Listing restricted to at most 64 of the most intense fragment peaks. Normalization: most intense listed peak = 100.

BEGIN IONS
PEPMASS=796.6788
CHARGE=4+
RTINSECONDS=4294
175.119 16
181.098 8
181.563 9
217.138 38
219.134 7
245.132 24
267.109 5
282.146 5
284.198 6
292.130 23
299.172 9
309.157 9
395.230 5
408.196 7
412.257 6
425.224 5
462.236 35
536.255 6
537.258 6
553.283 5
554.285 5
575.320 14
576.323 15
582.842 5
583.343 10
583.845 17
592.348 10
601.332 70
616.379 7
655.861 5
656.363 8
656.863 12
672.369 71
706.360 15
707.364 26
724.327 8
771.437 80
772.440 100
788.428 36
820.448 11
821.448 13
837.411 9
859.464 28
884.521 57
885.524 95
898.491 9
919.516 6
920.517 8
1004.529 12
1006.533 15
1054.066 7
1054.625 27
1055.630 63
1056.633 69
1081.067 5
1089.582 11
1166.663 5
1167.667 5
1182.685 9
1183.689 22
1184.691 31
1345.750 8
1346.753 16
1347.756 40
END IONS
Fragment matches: 175.119: y1 | 616.379: y5 | 788.428: y7 | 859.464: y8 | 1006.533: y9 | 267.109: b2 | 724.327: b6 | 837.411: b7 | 898.491: b15 2+ | 1004.529: b17 2+ | 1054.066: b18 2+ | 1089.582: b19 2+ | 1081.067: b19-NH3 2+
Match: EHQSELIIK[Acetyl]QTVHPIPDVAFADGGK[Acetyl]TLR - speculative
Measured neutral mass: 3182.686 Da

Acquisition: Biological source: Saccharomyces cerevisiae. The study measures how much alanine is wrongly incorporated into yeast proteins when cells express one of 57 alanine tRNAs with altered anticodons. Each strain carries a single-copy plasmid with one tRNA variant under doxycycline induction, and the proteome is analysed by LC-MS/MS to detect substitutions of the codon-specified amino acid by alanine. Recorded for this sample: material: cells; medium: medium lacking leucine and uracil. Digestion protease: trypsin. Mass spectrometer Orbitrap Eclipse, fragmentation HCD.